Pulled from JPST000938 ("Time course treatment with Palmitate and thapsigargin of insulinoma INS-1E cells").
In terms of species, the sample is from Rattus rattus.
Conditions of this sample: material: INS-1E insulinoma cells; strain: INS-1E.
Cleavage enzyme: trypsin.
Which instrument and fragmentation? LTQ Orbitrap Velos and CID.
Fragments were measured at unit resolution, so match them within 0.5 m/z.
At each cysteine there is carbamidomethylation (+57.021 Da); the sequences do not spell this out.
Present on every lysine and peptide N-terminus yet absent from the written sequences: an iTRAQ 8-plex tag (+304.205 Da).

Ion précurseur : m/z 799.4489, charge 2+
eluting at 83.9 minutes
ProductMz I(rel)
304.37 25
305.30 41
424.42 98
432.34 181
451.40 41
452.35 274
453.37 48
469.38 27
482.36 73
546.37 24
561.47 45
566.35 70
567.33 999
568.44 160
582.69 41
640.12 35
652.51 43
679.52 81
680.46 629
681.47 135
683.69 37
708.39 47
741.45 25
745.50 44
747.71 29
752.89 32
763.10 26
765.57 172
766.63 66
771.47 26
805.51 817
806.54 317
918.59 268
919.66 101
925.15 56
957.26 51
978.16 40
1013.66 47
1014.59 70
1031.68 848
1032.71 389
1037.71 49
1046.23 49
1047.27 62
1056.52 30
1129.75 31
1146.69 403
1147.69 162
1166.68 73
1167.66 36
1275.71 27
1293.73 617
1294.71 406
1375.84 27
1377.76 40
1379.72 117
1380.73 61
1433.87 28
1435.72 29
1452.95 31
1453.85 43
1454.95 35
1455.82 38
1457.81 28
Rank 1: FDLIPFESLGR (0.99)
Modified residues: only the fixed ones; Chemical formula: C68[13C]7H116N17[15N]O20; Error: +0.9 ppm; Share of listed intensity explained: 72%; Cleavages seen: 7 of 10; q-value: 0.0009; Protein match: WWC family member 3 (Wwc3, M0R8P6); Residues: 703-713; Observed mass: 1596.883 Da
Ions assigned: 424.42 (a1+) | 432.34 (y4+) | 452.35 (b1+) | 453.37 (b1+ iso1) | 561.47 (y5+) | 567.33 (b2+) | 568.44 (b2+ iso1) | 652.51 (a3+) | 680.46 (b3+) | 681.47 (b3+ iso1) | 708.39 (y6+) | 765.57 (a4+) | 805.51 (y7+) | 806.54 (y7+ iso1) | 918.59 (y8+) | 919.66 (y8+ iso1) | 1013.66 (y9-H2O+) | 1014.59 (y9-NH3+) | 1031.68 (y9+) | 1032.71 (y9+ iso1) | 1037.71 (b6+) | 1129.75 (y10-NH3+) | 1146.69 (y10+) | 1147.69 (y10+ iso1) | 1166.68 (b7+) | 1167.66 (b7+ iso1)